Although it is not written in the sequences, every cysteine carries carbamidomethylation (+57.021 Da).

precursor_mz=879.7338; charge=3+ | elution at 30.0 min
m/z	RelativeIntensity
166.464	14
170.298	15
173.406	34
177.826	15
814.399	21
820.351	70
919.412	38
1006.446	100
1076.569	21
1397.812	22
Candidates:
  GKNINAMQLDTGCDISVDDDGSVGR, 60%
Explained peaks:
y(8): 820.35
y(9): 919.41
y(10): 1006.45

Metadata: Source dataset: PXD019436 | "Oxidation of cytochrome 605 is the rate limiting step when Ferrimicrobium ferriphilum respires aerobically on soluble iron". The sample derives from Ferrimicrobium acidiphilum DSM 19497. Cells lysed in 1% SDS with sonication, reduced with TCEP, alkylated with iodoacetamide, chloroform-methanol precipitated, trypsin digested, SepPak cleaned, basic reverse phase fractionated into 12 fractions; nano C18 LC on Orbitrap Fusion, DDA HCD. Recorded for this sample: strain: DSM 19497; material: cells. The protease here was trypsin. Tandem mass spectra were obtained on Orbitrap Fusion by means of HCD fragmentation.